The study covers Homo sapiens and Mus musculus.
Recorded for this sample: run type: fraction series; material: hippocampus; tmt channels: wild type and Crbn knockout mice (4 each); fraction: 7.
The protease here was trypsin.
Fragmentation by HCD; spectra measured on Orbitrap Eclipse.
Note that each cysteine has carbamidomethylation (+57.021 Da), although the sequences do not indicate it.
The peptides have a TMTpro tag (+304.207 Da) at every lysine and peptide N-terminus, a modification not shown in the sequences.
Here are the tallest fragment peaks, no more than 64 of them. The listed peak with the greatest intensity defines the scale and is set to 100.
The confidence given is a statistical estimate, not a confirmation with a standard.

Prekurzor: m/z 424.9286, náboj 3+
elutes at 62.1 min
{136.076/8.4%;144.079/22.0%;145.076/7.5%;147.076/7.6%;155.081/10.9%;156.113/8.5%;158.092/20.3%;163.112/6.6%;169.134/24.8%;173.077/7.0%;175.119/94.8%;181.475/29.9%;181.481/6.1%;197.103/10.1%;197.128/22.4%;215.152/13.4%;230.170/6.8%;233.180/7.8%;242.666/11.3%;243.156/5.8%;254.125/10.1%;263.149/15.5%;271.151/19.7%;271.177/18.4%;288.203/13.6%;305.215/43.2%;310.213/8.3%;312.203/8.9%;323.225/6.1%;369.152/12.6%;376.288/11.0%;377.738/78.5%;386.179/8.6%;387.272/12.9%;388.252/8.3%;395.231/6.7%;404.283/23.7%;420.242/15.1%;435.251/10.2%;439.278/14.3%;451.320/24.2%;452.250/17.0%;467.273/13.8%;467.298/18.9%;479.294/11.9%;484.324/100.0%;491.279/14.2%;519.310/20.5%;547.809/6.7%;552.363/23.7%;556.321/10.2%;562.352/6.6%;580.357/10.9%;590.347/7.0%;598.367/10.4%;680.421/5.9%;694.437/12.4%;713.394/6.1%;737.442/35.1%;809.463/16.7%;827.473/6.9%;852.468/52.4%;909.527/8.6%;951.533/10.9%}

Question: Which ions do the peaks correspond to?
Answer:
* 158.092 = y1-NH3
* 169.134 = internal-PV-CO
* 175.119 = y1
* 197.128 = internal-PV
* 242.666 = y4++
* 271.151 = internal-GGR
* 271.177 = y2-NH3
* 288.203 = y2
* 305.215 = intact tag
* 310.213 = internal-PVL
* 312.203 = y5-NH3++
* 376.288 = a1
* 377.738 = y7++
* 386.179 = internal-DGGR
* 387.272 = y3
* 395.231 = b5++
* 404.283 = b1
* 435.251 = y8++
* 467.298 = y4-NH3
* 484.324 = y4
* 519.310 = b2
* 680.421 = y6-NH3
* 737.442 = y7-NH3
* 852.468 = y8-NH3

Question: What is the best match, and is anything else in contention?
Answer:
#1 VDGGRPVLR	99%

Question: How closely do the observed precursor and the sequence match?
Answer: Using the theoretical m/z of 424.9284, one obtains an error of +0.4 ppm.

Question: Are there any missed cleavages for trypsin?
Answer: Zero missed sites.

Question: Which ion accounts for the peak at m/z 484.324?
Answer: The peak at m/z 484.324 comes from y4, that is, the last 4 residues (PVLR), charge 1+.